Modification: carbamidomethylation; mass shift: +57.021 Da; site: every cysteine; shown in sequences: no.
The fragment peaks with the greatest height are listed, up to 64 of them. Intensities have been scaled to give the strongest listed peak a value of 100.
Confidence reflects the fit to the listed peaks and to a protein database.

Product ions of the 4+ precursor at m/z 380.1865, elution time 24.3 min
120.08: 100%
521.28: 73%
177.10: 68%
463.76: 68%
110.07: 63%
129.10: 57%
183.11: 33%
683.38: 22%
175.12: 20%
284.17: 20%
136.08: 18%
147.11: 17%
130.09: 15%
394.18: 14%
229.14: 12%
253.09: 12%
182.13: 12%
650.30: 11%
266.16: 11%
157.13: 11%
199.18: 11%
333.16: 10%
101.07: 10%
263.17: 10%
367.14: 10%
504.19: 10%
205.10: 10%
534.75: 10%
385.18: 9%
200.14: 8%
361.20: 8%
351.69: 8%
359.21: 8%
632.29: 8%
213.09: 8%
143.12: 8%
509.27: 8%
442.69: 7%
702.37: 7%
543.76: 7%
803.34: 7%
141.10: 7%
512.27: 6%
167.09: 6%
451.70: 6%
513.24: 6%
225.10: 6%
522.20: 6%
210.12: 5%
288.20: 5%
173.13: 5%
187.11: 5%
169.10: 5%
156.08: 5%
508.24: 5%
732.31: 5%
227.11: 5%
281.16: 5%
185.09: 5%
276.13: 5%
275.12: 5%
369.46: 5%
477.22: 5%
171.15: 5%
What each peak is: imm(Q) (101.07); imm(H) (110.07); imm(F) (120.08); y1-H2O (129.10); y1-NH3 (130.09); y1 (147.11); a2 (177.10); b2 (205.10); DH-CO internal (225.10); DH internal (253.09); y2-H2O (266.16); HH internal (275.12); FQ internal (276.13); y2 (284.17); b3 (333.16); HND internal (367.14); y6++ (394.18); y7-H2O++ (442.69); y7++ (451.70); DHHN internal (504.19); y8++ (508.24); y4 (513.24); y9-H2O++ (534.75); y9++ (543.76); y5-H2O (632.29); y5 (650.30)
Best candidate: GFQVALDHHNDHK, 99%
Precursor mass error: -0.2 ppm
Matched intensity: 52%
Protein match: Cytoplasmic aconitate hydratase (ACO1, A0A9L0STE1)
Organism: Equus caballus
Stretches of unproven order: G1-F2, N10-D11

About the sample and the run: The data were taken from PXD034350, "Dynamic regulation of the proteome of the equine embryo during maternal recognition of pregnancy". Source species: Equus caballus. Sample conditions: material: embryo (conceptus). Digested with trypsin. Fragmentation: HCD; instrument: Q Exactive HF.